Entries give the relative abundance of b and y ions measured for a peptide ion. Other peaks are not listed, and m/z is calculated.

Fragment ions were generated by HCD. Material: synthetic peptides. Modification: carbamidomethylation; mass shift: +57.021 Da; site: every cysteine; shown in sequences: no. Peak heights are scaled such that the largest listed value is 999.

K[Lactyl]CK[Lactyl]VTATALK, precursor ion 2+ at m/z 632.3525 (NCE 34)
m/z 147.113 (I 910) <y1>
m/z 260.197 (I 491) <y2>
m/z 331.234 (I 277) <y3>
m/z 432.282 (I 356) <y4>
m/z 503.319 (I 287) <y5>
m/z 604.366 (I 916) <y6>
m/z 703.435 (I 908) <y7>
m/z 903.551 (I 999) <y8>

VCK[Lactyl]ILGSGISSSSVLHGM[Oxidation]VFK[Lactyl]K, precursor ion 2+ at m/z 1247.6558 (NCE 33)
m/z 347.229 (I 999) <y2>
m/z 494.297 (I 821) <y3>
m/z 797.423 (I 865) <y6>
m/z 934.482 (I 986) <y7>
m/z 1494.762 (I 759) <y13>
m/z 1664.868 (I 605) <y15>
m/z 1751.900 (I 535) <y16>
m/z 1808.921 (I 818) <y17>

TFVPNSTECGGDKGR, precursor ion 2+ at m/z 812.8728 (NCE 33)
m/z 175.119 (I 957) <y1>
m/z 232.140 (I 145) <y2>
m/z 249.123 (I 97) <b2>
m/z 348.192 (I 156) <b3>
m/z 559.287 (I 255) <b5>
m/z 979.426 (I 153) <y9>
m/z 1036.440 (I 520) <b9>
m/z 1180.501 (I 999) <y11>

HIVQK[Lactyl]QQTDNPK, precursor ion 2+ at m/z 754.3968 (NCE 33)
m/z 147.113 (I 63) <y1>
m/z 244.166 (I 489) <y2>
m/z 251.150 (I 931) <b2>
m/z 350.219 (I 249) <b3>
m/z 358.208 (I 176) <y3>
m/z 702.342 (I 108) <y6>
m/z 806.452 (I 108) <b6>
m/z 830.400 (I 110) <y7>
m/z 1030.516 (I 214) <y8>
m/z 1158.575 (I 243) <y9>
m/z 1257.643 (I 999) <y10>
m/z 1370.727 (I 224) <y11>

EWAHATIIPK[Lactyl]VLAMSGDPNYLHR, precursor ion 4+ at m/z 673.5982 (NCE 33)
m/z 175.119 (I 195) <y1>
m/z 312.178 (I 165) <y2>
m/z 400.214 (I 501) <y6++>
m/z 425.262 (I 102) <y3>
m/z 486.238 (I 52) <y8++>
m/z 524.225 (I 80) <b4>
m/z 529.754 (I 70) <y9++>
m/z 588.325 (I 130) <y4>
m/z 590.638 (I 54) <y15+++>
m/z 595.262 (I 181) <b5>
m/z 595.275 (I 181) <y10++>
m/z 630.793 (I 66) <y11++>
m/z 687.335 (I 40) <y12++>
m/z 696.310 (I 257) <b6>
m/z 702.368 (I 105) <y5>
m/z 799.421 (I 999) <y6>
m/z 809.394 (I 327) <b7>
m/z 836.927 (I 22) <y14++>
m/z 885.454 (I 161) <y15++>
m/z 914.448 (I 50) <y7>
m/z 922.478 (I 422) <b8>
m/z 971.469 (I 285) <y8>
m/z 1058.501 (I 324) <y9>
m/z 1189.542 (I 179) <y10>
m/z 1219.647 (I 50) <b10>
m/z 1260.579 (I 164) <y11>
m/z 1373.663 (I 93) <y12>
m/z 1472.731 (I 81) <y13>

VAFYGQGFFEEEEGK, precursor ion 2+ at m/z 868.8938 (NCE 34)
m/z 147.113 (I 125) <y1>
m/z 171.113 (I 606) <b2>
m/z 204.134 (I 256) <y2>
m/z 318.181 (I 428) <b3>
m/z 333.177 (I 207) <y3>
m/z 462.219 (I 263) <y4>
m/z 591.262 (I 367) <y5>
m/z 720.305 (I 323) <y6>
m/z 867.373 (I 503) <y7>
m/z 1014.441 (I 207) <y8>
m/z 1071.463 (I 764) <y9>
m/z 1199.521 (I 108) <y10>
m/z 1256.543 (I 999) <y11>
m/z 1419.606 (I 397) <y12>
m/z 1566.675 (I 74) <y13>

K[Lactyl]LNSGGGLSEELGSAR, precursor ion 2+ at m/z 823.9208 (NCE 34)
m/z 175.119 (I 138) <y1>
m/z 246.156 (I 48) <y2>
m/z 314.207 (I 310) <b2>
m/z 333.188 (I 45) <y3>
m/z 390.210 (I 157) <y4>
m/z 428.250 (I 251) <b3>
m/z 503.294 (I 148) <y5>
m/z 515.282 (I 30) <b4>
m/z 538.273 (I 17) <y11++>
m/z 572.304 (I 15) <b5>
m/z 632.336 (I 146) <y6>
m/z 686.347 (I 16) <b7>
m/z 761.379 (I 122) <y7>
m/z 848.411 (I 411) <y8>
m/z 961.495 (I 117) <y9>
m/z 1018.516 (I 175) <y10>
m/z 1075.538 (I 305) <y11>
m/z 1132.559 (I 612) <y12>
m/z 1219.591 (I 575) <y13>
m/z 1314.654 (I 15) <b13>
m/z 1333.634 (I 999) <y14>
m/z 1446.718 (I 154) <y15>

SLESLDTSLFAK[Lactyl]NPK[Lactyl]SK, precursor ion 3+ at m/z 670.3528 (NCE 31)
m/z 147.113 (I 585) <y1>
m/z 201.123 (I 773) <b2>
m/z 234.145 (I 154) <y2>
m/z 266.160 (I 65) <y4++>
m/z 330.166 (I 332) <b3>
m/z 417.198 (I 217) <b4>
m/z 423.240 (I 94) <y6++>
m/z 434.261 (I 109) <y3>
m/z 458.759 (I 79) <y7++>
m/z 530.282 (I 347) <b5>
m/z 531.314 (I 992) <y4>
m/z 588.835 (I 21) <y9++>
m/z 645.357 (I 999) <y5>
m/z 739.872 (I 12) <b13++>
m/z 740.388 (I 68) <y12++>
m/z 746.357 (I 142) <b7>
m/z 788.399 (I 122) <b14++>
m/z 833.389 (I 69) <b8>
m/z 845.473 (I 436) <y6>
m/z 888.457 (I 17) <b15++>
m/z 916.510 (I 527) <y7>
m/z 946.473 (I 14) <b9>
m/z 961.509 (I 10) <y16++>
m/z 1063.578 (I 370) <y8>
m/z 1093.541 (I 25) <b10>
m/z 1164.578 (I 17) <b11>
m/z 1176.662 (I 43) <y9>
m/z 1263.694 (I 67) <y10>
m/z 1364.742 (I 7) <y11>
m/z 1479.769 (I 25) <y12>

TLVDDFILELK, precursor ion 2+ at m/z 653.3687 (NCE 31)
m/z 147.113 (I 692) <y1>
m/z 215.139 (I 145) <b2>
m/z 260.197 (I 303) <y2>
m/z 314.207 (I 999) <b3>
m/z 389.239 (I 179) <y3>
m/z 429.234 (I 86) <b4>
m/z 615.408 (I 45) <y5>
m/z 691.330 (I 51) <b6>
m/z 804.414 (I 74) <b7>
m/z 917.498 (I 125) <b8>
m/z 992.530 (I 671) <y8>
m/z 1046.540 (I 413) <b9>

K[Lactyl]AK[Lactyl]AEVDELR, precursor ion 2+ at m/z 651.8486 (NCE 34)
m/z 175.119 (I 565) <y1>
m/z 272.160 (I 664) <b2>
m/z 288.203 (I 285) <y2>
m/z 417.246 (I 235) <y3>
m/z 472.277 (I 688) <b3>
m/z 516.272 (I 59) <y8++>
m/z 532.273 (I 177) <y4>
m/z 543.314 (I 71) <b4>
m/z 631.341 (I 269) <y5>
m/z 760.384 (I 471) <y6>
m/z 831.421 (I 999) <y7>
m/z 1031.537 (I 993) <y8>
m/z 1102.574 (I 611) <y9>

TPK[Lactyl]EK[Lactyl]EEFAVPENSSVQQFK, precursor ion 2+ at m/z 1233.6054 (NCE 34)
m/z 147.113 (I 80) <y1>
m/z 199.108 (I 90) <b2>
m/z 399.224 (I 145) <b3>
m/z 422.240 (I 107) <y3>
m/z 528.266 (I 216) <b4>
m/z 550.298 (I 203) <y4>
m/z 728.383 (I 215) <b5>
m/z 736.399 (I 97) <y6>
m/z 857.425 (I 163) <b6>
m/z 986.468 (I 103) <b7>
m/z 1133.536 (I 111) <b8>
m/z 1163.569 (I 999) <y10>
m/z 1262.638 (I 170) <y11>
m/z 1303.642 (I 102) <b10>
m/z 1480.743 (I 134) <y13>

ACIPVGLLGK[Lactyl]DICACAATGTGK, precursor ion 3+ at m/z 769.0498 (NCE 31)
m/z 147.113 (I 999) <y1>
m/z 204.134 (I 543) <y2>
m/z 232.129 (I 34) <y5++>
m/z 305.182 (I 133) <y3>
m/z 362.203 (I 550) <y4>
m/z 463.251 (I 992) <y5>
m/z 534.288 (I 447) <y6>
m/z 541.280 (I 89) <b5>
m/z 598.302 (I 130) <b6>
m/z 598.821 (I 188) <b11++>
m/z 605.325 (I 430) <y7>
m/z 612.771 (I 152) <y12++>
m/z 655.363 (I 94) <b12++>
m/z 797.882 (I 47) <y15++>
m/z 854.424 (I 16) <y16++>
m/z 881.491 (I 79) <b9>
m/z 1000.984 (I 14) <b19++>
m/z 1037.537 (I 314) <y20++>
m/z 1051.508 (I 42) <b20++>
m/z 1080.018 (I 183) <b21++>
m/z 1224.535 (I 50) <y12>
m/z 1469.749 (I 41) <b13>

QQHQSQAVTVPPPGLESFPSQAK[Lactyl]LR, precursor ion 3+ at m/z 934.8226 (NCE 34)
m/z 175.119 (I 323) <y1>
m/z 257.124 (I 47) <b2>
m/z 288.203 (I 64) <y2>
m/z 394.183 (I 89) <b3>
m/z 404.688 (I 65) <b7++>
m/z 522.242 (I 54) <b4>
m/z 609.274 (I 60) <b5>
m/z 737.333 (I 61) <b6>
m/z 751.404 (I 96) <y13++>
m/z 774.447 (I 74) <y6>
m/z 799.930 (I 999) <y14++>
m/z 808.370 (I 187) <b7>
m/z 848.457 (I 753) <y15++>
m/z 871.500 (I 538) <y7>
m/z 907.438 (I 101) <b8>
m/z 1008.486 (I 92) <b9>
m/z 1018.568 (I 121) <y8>
m/z 1105.600 (I 216) <y9>
m/z 1107.554 (I 208) <b10>
m/z 1234.643 (I 189) <y10>
m/z 1404.748 (I 135) <y12>
m/z 1501.801 (I 461) <y13>
m/z 1598.854 (I 169) <y14>
m/z 1695.906 (I 200) <y15>

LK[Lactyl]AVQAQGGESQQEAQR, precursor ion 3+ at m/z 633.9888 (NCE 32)
m/z 175.119 (I 999) <y1>
m/z 303.178 (I 61) <y2>
m/z 306.689 (I 74) <b5++>
m/z 314.207 (I 221) <b2>
m/z 342.208 (I 132) <b6++>
m/z 374.215 (I 261) <y3>
m/z 380.191 (I 33) <y6++>
m/z 385.245 (I 153) <b3>
m/z 406.237 (I 81) <b7++>
m/z 423.707 (I 12) <y7++>
m/z 434.748 (I 62) <b8++>
m/z 463.259 (I 48) <b9++>
m/z 484.313 (I 279) <b4>
m/z 503.257 (I 349) <y4>
m/z 612.372 (I 53) <b5>
m/z 631.316 (I 342) <y5>
m/z 683.409 (I 83) <b6>
m/z 759.374 (I 297) <y6>
m/z 811.467 (I 107) <b7>
m/z 846.406 (I 455) <y7>
m/z 863.424 (I 79) <b16++>
m/z 975.449 (I 55) <y8>
m/z 1032.470 (I 289) <y9>
m/z 1089.492 (I 267) <y10>